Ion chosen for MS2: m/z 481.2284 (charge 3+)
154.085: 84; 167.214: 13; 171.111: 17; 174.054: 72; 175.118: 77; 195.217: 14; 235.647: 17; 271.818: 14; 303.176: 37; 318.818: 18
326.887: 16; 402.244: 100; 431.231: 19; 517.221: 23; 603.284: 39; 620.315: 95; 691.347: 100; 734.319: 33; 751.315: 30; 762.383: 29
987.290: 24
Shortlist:
#1 KEDGSYAAW[Dioxidation]VQR (90%)
PTMs: dioxidation on W9 | Chemical formula: C62H92N18O22 | Calculated mass: 1440.6634 Da | Matched intensity: 61% | Bond coverage: 7 of 11 | Order taken from the database: K1-S5
Labelled peaks:
| m/z | ion |
|---|---|
| 175.118 | y1 |
| 303.176 | y2 |
| 402.244 | y3 |
| 517.221 | b5 |
| 603.284 | y4-NH3 |
| 620.315 | y4 |
| 691.347 | y5 |
| 751.315 | b7 |
| 762.383 | y6 |

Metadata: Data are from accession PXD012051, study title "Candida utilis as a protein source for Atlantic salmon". Species of origin: Salmo salar. The sample: material: blood plasma. The digest was prepared with trypsin. Acquisition was done on Q Exactive.